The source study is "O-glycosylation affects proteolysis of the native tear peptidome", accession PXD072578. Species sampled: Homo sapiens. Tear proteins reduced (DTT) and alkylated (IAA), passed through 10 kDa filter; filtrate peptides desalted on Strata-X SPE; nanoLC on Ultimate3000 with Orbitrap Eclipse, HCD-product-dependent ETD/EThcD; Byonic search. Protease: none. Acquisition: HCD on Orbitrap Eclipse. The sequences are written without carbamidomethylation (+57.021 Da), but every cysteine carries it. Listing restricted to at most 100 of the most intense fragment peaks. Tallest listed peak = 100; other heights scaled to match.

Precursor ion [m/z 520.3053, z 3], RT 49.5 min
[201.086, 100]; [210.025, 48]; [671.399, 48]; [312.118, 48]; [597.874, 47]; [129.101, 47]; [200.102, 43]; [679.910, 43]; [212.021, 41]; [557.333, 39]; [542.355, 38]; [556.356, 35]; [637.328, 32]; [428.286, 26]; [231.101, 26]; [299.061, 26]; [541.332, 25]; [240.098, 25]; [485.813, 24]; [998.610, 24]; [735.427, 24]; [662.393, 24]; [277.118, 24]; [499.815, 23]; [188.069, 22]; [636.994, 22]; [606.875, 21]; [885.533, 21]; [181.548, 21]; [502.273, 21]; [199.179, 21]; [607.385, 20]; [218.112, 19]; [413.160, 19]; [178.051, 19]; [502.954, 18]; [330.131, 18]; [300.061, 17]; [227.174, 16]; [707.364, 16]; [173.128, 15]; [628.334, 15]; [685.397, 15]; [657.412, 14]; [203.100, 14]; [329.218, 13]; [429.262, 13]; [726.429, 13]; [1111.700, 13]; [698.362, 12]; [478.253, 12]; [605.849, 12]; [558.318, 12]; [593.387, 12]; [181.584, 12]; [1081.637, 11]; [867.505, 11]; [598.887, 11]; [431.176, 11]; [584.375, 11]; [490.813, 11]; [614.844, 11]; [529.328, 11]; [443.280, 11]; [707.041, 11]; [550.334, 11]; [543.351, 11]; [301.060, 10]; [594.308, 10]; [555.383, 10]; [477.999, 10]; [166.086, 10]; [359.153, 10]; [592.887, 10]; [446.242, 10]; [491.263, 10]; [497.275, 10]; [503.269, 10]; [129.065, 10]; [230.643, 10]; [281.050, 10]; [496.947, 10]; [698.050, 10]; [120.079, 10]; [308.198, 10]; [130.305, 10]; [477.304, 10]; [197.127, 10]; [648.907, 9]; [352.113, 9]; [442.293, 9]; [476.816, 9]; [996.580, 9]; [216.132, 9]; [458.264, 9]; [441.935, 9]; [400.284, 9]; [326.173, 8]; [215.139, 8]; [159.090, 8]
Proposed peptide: KSIVEKSILLTEQA
P(correct): 99%
Could also be: none
Formula: C69H123N17O23
Calculated monoisotopic mass: 1557.8978 Da
Error: -2.4 ppm
Share of listed intensity explained: 33%
Bond coverage: 10 of 13
Source protein: Extracellular glycoprotein lacritin (LACRT, Q9GZZ8)
Protein's organism: Homo sapiens
Observed mass: 1557.894 Da
Ions assigned:
201.086 → y2-17
671.399 → b12^2
597.874 → b11-18^2
200.102 → y2-18
557.333 → b5
556.356 → b10^2
428.286 → b4
998.610 → b9
735.427 → b13^2
662.393 → b12-18^2
499.815 → b9^2
606.875 → b11^2
885.533 → b8
218.112 → y2
330.131 → y3-17
329.218 → b3
726.429 → b13-18^2
1111.700 → b10
431.176 → y4-17
490.813 → b9-18^2
529.328 → a5
443.280 → b8^2
359.153 → TEQ internal
216.132 → b2